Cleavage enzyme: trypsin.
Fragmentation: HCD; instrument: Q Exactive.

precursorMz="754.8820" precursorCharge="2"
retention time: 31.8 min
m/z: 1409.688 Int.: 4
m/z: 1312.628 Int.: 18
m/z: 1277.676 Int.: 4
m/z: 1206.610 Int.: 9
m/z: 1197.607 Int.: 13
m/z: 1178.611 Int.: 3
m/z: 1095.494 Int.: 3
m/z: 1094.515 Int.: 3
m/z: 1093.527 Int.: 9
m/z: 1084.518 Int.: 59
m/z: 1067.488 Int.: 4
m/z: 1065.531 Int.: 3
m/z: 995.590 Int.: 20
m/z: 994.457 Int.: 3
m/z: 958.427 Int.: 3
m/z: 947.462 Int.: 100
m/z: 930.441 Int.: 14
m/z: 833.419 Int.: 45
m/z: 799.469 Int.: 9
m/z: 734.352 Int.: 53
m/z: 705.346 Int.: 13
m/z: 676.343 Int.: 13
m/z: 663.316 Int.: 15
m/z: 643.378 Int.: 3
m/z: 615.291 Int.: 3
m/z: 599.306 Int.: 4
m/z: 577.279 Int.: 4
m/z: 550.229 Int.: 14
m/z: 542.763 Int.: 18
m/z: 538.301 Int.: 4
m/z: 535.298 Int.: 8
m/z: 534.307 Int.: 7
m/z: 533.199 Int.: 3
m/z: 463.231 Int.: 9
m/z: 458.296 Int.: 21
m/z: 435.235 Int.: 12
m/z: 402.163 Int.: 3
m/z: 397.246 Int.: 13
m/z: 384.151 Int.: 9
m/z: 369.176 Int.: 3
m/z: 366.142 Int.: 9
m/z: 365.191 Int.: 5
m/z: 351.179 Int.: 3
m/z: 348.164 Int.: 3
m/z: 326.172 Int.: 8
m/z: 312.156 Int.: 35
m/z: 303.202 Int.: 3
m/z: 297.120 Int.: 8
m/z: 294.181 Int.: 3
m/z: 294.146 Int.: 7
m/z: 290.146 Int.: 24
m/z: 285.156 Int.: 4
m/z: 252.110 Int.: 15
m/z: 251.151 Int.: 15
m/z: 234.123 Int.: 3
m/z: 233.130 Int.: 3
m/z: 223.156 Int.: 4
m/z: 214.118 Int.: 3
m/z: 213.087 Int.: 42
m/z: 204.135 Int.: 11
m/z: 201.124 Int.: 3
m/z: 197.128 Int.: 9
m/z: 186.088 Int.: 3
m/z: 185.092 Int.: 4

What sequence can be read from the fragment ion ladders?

Taking the precursor at m/z 754.8820 with its charge of 2+, we get a neutral mass of 1507.749 Da.

Series: y; read from: C-terminus; start: water plus a proton (19.018):
y2 290.146: +271.128 = a gap consistent with D + R
y4 550.229: +260.083 = a gap consistent with E + M
y5 663.316: +113.087 = L/I
y6 734.352: +71.036 = A
y7 833.419: +99.067 = V
y8 947.462: +114.043 = N
y9 1084.518: +137.056 = H
y10 1197.607: +113.089 = L/I
y11 1312.628: +115.021 = D
y12 1409.688: +97.060 = P
The whole peptide (MH+) lies 99.07 above the last y ion, matching V

b ladder from the N-terminus, baseline proton = 1.007:
b2 197.128: +196.121 = a gap consistent with P + V
b3 312.156: +115.028 = D
b? 676.343: +364.187 = an open gap

These steps get as far as VPDLHNVAL[gap 260.083][gap 271.128], leaving the gaps open. Leu and Ile weigh the same, so both are written L.

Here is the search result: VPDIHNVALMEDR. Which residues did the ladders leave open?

ME weighs 260.083, for the gap of 260.083.
DR weighs 271.128, for the gap of 271.128.
The peptide's calculated mass is 1507.745 Da.

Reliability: very high
Identified fragments:
y2: 290.15
y4: 550.23
y5: 663.32
y6: 734.35
y7: 833.42
y8: 947.46
y9: 1084.52
y9^2: 542.76
y10: 1197.61
y10^2: 599.31
y11: 1312.63
y12: 1409.69
y12^2: 705.35
b2: 197.13
b3: 312.16
b6: 676.34
y3-NH3: 402.16
y4-NH3: 533.20
y8-NH3: 930.44
y9-NH3: 1067.49
b3-H2O: 294.15
internal PD-CO: 185.09
internal PD: 213.09
internal NV: 214.12
internal IH-CO: 223.16
internal IH: 251.15
internal HN: 252.11
internal NVA: 285.16
internal PDI: 326.17
internal HNV: 351.18
internal IHN: 365.19
internal PDIH: 463.23
Likely interfering peptide: EGQSLPVGVGQPTLK (2+), giving y4 458.30, y6 643.38, y8 799.47, y10 995.59